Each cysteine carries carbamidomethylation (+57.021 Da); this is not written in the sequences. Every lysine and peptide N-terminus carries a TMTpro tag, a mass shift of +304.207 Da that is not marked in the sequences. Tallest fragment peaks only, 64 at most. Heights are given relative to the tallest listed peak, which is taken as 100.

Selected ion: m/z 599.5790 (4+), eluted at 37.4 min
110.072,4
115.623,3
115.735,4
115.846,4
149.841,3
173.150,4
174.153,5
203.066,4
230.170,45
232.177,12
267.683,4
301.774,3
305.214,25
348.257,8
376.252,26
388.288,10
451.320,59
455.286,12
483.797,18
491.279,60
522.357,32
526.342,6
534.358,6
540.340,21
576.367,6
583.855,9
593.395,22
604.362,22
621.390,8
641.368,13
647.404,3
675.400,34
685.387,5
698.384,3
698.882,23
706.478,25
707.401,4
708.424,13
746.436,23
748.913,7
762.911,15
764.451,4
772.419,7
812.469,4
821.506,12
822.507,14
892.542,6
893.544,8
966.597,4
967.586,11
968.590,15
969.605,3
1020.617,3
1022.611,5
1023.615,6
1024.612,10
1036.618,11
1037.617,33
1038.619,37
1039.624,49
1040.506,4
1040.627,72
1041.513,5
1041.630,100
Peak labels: 305.214 = tag ion, 451.320 = y1, 455.286 = b3++, 483.797 = b4++, 534.358 = y2-CH4SO, 540.340 = b5++, 583.855 = b6++, 621.390 = y3-CH4SO, 641.368 = b7++, 685.387 = y3, 698.882 = b8++, 708.424 = y4-CH4SO, 762.911 = b9++, 772.419 = y4, 892.542 = b3-NH3
Best candidate: GKDGLSDDQVSSM(+15.99)K
ID confidence: 0.99
Formula: C82[13C]21H174N20[15N]6O35S
Precursor mass error: -0.6 ppm

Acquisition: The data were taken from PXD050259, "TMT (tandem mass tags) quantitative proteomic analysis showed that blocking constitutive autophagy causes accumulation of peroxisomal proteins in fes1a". Sample species: Arabidopsis thaliana. Experimental condition: material: seedlings; medium: MS solid medium. enzyme=trypsin. MS/MS on Q Exactive HF, fragmentation by HCD.